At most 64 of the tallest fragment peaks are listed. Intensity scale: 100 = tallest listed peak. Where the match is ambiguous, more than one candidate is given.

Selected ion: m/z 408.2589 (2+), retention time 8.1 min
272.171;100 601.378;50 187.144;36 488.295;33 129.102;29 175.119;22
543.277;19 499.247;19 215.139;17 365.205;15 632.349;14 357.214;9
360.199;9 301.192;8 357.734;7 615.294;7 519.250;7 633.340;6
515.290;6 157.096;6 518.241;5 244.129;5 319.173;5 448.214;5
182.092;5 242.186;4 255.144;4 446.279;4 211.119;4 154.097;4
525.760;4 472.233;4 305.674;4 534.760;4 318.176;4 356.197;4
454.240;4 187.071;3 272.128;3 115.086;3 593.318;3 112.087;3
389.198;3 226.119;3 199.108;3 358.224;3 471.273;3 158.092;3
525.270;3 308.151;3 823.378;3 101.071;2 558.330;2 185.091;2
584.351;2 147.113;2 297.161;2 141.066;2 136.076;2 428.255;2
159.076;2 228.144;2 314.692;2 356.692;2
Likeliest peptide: TLIKNAR (firm, 99%)
PTMs: none
Formula: C35H66N12O10
Calculated monoisotopic mass: 814.5025 Da
Precursor error: +0.9 ppm
Matched intensity: 34%
Bond coverage: 5 of 6
From protein: N-acetylglucosamine-6-phosphate deacetylase (Amuc_0948, B2UQP5)
Protein's organism: Akkermansia muciniphila
Measured neutral mass: 814.503 Da
Peak assignments: 112.087 = imm R-NH3, 158.092 = y1-NH3+, 175.119 = y1+, 187.144 = a2+, 215.139 = b2+, 228.144 = y2-H2O+, 301.192 = y5++, 357.734 = y6++, 360.199 = y3+, 488.295 = y4+, 584.351 = y5-NH3+, 601.378 = y5+

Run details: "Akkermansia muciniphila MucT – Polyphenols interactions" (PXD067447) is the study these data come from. Derived from Akkermansia muciniphila ATCC BAA-835. Recorded for this sample: strain: MucT (ATCC BAA-835); material: cells; medium: basal medium; treatment: vehicle control; time: 21 h. Proteolytic enzyme: trypsin. Data were collected with HCD fragmentation on Orbitrap Exploris 480.